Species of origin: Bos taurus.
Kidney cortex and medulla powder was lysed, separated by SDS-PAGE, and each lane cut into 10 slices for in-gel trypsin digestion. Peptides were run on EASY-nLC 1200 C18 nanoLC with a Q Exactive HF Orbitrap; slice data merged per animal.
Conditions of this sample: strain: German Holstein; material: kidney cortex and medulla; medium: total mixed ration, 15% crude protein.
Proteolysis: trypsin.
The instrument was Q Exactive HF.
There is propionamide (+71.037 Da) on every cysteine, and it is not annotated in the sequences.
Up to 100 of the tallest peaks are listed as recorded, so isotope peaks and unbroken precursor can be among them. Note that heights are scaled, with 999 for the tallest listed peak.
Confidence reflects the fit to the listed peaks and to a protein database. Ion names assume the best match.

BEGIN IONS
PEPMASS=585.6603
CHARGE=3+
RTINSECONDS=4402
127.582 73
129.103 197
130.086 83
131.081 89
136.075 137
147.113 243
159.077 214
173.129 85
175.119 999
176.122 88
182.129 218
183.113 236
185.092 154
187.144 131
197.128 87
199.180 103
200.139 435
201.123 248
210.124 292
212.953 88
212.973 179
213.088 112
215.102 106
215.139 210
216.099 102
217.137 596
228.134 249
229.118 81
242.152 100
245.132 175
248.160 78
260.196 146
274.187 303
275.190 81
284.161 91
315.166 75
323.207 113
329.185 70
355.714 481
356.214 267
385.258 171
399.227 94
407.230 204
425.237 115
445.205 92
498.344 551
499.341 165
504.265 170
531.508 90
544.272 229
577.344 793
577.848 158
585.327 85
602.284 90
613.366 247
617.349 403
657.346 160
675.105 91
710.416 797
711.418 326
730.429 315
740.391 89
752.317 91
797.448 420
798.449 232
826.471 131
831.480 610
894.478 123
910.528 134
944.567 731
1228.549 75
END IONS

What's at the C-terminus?
That is arginine (R).

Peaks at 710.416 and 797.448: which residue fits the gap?
The step is 87.032; serine (S) has residue mass 87.032 and matches it.

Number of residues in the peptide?
A total of 17 residues.

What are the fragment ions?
{"175.119": "y1", "385.258": "y3", "498.344": "y4", "613.366": "y5", "710.416": "y6", "355.714": "y6++", "797.448": "y7", "399.227": "y7++", "910.528": "y8", "159.077": "b2", "445.205": "b5", "544.272": "b6", "657.346": "b7", "740.391": "b8-H2O", "131.081": "a2", "216.099": "GAS internal", "315.166": "SQV internal", "176.122": "y1 iso1", "356.214": "y6++ iso1", "711.418": "y6 iso1", "798.449": "y7 iso1"}

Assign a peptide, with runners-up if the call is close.
TGASQVLTSLSPDLPLR (firm)

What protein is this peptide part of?
Xylulose kinase (XYLB, Q3SYZ6), residues 106 to 122.

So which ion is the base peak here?
At m/z 175.119: y1, corresponding to the last residue (R), charge 1+.

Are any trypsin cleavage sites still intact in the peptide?
It has none.

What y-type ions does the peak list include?
y1, y3, y4, y5, y6, y7 and y8.